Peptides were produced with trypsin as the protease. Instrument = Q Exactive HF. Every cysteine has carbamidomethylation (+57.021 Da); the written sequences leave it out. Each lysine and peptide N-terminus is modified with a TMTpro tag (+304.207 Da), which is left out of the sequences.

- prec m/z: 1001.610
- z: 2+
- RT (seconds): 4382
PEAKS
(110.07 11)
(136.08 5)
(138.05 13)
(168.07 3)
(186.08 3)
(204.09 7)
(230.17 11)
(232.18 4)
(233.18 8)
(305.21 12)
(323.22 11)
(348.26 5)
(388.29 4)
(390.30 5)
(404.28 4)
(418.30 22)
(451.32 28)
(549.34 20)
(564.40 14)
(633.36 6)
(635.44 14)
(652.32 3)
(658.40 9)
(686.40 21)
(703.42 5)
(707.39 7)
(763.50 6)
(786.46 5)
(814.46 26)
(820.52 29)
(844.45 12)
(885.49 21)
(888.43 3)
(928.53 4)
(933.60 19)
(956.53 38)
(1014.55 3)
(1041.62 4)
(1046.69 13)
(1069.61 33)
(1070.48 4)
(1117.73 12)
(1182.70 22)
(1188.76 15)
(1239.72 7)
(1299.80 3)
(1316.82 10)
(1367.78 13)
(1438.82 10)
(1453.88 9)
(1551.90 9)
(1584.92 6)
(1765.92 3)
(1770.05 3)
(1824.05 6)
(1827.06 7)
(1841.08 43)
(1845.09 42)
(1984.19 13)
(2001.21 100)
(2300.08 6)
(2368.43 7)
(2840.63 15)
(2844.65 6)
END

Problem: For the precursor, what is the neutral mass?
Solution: From (m/z − 1.00728) × 2 we get 2001.205 Da.

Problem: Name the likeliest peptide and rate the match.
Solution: {"LMHQAALLGQALK": "firm"}

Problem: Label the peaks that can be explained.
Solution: b6 = 956.53, b7 = 1069.61, y5 = 820.52, y1 = 451.32, b4 = 814.46, b1 = 418.30, b8 = 1182.70, b3 = 686.40, b5 = 885.49, b2 = 549.34, y6 = 933.60, y9 = 1188.76, y3 = 635.44, y2 = 564.40, b10 = 1367.78, y7 = 1046.69, intact tag = 305.21, y8 = 1117.73, Imm-H = 110.07, y10 = 1316.82, b11 = 1438.82, b12 = 1551.90, y11 = 1453.88, a3 = 658.40, b9 = 1239.72, y12 = 1584.92, y4 = 763.50, a1 = 390.30, a4 = 786.46, a7 = 1041.62, a6 = 928.53, y10-NH3 = 1299.80

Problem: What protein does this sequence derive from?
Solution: Thioredoxin reductase 1, cytoplasmic (Txnrd1, O89049), residues 69 to 81.